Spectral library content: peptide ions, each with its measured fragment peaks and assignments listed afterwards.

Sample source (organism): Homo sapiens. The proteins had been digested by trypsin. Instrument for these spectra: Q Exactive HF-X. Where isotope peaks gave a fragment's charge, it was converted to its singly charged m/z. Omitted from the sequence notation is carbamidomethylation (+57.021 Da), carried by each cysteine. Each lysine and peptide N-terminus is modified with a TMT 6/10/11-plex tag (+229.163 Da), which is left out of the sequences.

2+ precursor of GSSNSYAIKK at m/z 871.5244
<peaks>
    155.126	2
    156.123	2
    158.136	2
    173.150	1
    188.160	1
    230.171	20 (whole tag)
    287.192	2 (b1)
    346.229	1 (a2)
    374.225	2 (b2)
    376.276	6 (y1)
    461.257	2 (b3)
    575.300	2 (b4)
    576.408	1
    634.337	2 (a5)
    662.332	3 (b5)
    733.536	7 (y2)
    797.401	2 (a6)
    825.396	4 (b6)
    846.620	3 (y3)
    862.521	3 (parent-H2O(2+))
    896.433	6 (b7)
    917.657	4 (y4)
    1009.518	4 (b8)
    1080.720	3 (y5)
    1167.753	2 (y6)
    1209.647	2
    1281.795	1 (y7)
    1338.782	1 (a9)
    1366.776	5 (b9)
    1368.829	1 (y8)
    1384.786	4
    1455.860	2 (y9)
    1512.881	4
    1566.896	6
    1583.916	3
    1584.919	29
    1587.927	11
    1712.036	2
    1725.024	6
    1742.047	100 (parent)
</peaks>
Assignment confidence: high

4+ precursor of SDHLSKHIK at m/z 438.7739
<peaks>
    110.072	100 (imm(H))
    120.081	8
    136.076	5
    175.119	7
    223.156	9 (internal HL-CO)
    230.171	85 (whole tag)
    249.099	8
    251.151	6 (internal HL)
    267.109	12
    317.203	5 (b1)
    320.136	5
    350.147	13
    368.157	6
    376.277	68 (y1)
    386.260	8
    432.230	83 (b2)
    445.301	10 (internal SK)
    489.361	37 (y2)
    541.294	41 (a3)
    551.279	5 (b3-H2O)
    554.363	8
    569.290	67 (b3)
    582.358	7 (internal SKH)
    626.421	22 (y3)
    667.448	7
    682.373	6 (b4)
    769.406	8 (b5)
    916.595	7
    984.682	6
    1070.711	47 (y5)
    1098.670	9 (a6)
    1109.657	6
    1126.665	17 (b6)
    1184.797	13
    1236.731	14
    1264.728	7
    1595.955	10
    1699.122	5
    1735.069	5
    1753.082	12
</peaks>
Assignment confidence: high